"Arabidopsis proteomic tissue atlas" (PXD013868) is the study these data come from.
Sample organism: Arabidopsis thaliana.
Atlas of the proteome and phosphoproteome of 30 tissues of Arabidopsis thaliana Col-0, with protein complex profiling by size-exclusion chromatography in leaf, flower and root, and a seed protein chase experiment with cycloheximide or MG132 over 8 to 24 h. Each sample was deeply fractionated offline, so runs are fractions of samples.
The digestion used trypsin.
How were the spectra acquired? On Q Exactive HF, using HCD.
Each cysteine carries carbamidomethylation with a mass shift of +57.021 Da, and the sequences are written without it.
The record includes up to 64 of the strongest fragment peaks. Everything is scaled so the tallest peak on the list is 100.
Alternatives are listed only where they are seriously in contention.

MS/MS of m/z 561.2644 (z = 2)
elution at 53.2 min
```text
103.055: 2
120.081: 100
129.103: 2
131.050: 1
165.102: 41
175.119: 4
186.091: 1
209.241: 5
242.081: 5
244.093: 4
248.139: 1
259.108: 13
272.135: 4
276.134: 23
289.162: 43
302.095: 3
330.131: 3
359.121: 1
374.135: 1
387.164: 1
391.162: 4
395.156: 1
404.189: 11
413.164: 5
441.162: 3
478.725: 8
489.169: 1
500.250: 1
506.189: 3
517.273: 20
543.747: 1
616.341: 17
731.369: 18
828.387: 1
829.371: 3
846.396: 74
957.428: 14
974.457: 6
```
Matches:
* FQDDVLDNR 0.99
Modifications: none | Theoretical neutral mass: 1120.5149 Da | Share of listed intensity explained: 84% | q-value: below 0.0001 | Precursor neutral mass: 1120.514 Da | Order not fixed by the main ion series: none
Peak identities:
y(1)	175.119
y(2)	289.162
y(3)	404.189
y(4)	517.273
y(5)	616.341
y(6)	731.369
y(7)	846.396
y(8)	974.457
b(2)	276.134
b(3)	391.162
b(4)	506.189
y(2)-NH3	272.135
y(3)-NH3	387.164
y(4)-NH3	500.250
y(7)-H2O	828.387
y(7)-NH3	829.371
y(8)-NH3	957.428
y(8)-H2O 2+	478.725
b(2)-NH3	259.108
b(3)-NH3	374.135
a(2)	248.139
int QD	244.093
int DDV	330.131
int QDD	359.121
imm F	120.081